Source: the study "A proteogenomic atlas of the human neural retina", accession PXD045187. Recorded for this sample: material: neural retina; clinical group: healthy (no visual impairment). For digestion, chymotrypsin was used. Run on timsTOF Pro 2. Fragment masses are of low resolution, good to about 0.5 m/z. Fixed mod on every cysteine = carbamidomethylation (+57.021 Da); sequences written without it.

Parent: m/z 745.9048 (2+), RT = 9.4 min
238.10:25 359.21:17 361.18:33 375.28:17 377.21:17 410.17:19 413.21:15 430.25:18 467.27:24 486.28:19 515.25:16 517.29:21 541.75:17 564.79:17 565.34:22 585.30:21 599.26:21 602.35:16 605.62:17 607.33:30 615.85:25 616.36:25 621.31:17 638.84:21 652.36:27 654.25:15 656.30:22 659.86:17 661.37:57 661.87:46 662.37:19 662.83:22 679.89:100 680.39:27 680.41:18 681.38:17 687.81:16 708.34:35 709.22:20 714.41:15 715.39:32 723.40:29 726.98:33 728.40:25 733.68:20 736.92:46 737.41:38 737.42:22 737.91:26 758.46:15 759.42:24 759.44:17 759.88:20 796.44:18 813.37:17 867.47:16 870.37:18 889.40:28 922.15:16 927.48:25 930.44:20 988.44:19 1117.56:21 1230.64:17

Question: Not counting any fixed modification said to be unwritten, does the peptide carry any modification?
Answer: No, there is none to report.

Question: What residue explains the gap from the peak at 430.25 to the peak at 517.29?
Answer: The two peaks differ by 87.04; this matches serine (S), residue mass 87.03.

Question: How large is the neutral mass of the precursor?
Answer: 1489.795 Da, i.e. (m/z − 1.00728) × 2.

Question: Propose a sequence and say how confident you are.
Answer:
#1 TAEKSKIETEIKN - very strong, 99%

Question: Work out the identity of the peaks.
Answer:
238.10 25 ?
359.21 17 ?
361.18 33 ?
375.28 17 ?
377.21 17 ?
410.17 19 ?
413.21 15 b4-NH3
430.25 18 b4
467.27 24 ?
486.28 19 ?
515.25 16 ?
517.29 21 b5
541.75 17 ?
564.79 17 ?
565.34 22 ?
585.30 21 ?
599.26 21 ?
602.35 16 ?
605.62 17 ?
607.33 30 ?
615.85 25 ?
616.36 25 ?
621.31 17 ?
638.84 21 ?
652.36 27 ?
654.25 15 ?
656.30 22 ?
659.86 17 y11^2
661.37 57 ?
661.87 46 ?
662.37 19 ?
662.83 22 ?
679.89 100 b12^2
680.39 27 ?
680.41 18 ?
681.38 17 ?
687.81 16 ?
708.34 35 ?
709.22 20 ?
714.41 15 ?
715.39 32 ?
723.40 29 ?
726.98 33 ?
728.40 25 ?
733.68 20 ?
736.92 46 precursor-H2O^2
737.41 38 ?
737.42 22 ?
737.91 26 ?
758.46 15 b7
759.42 24 ?
759.44 17 ?
759.88 20 ?
796.44 18 ?
813.37 17 ?
867.47 16 ?
870.37 18 b8-NH3
889.40 28 ?
922.15 16 ?
927.48 25 ?
930.44 20 ?
988.44 19 b9
1117.56 21 b10
1230.64 17 b11

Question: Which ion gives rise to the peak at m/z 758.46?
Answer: The signal at m/z 758.46 corresponds to b7, namely the first 7 residues (TAEKSKI), charge 1+.

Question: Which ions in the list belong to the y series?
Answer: y11.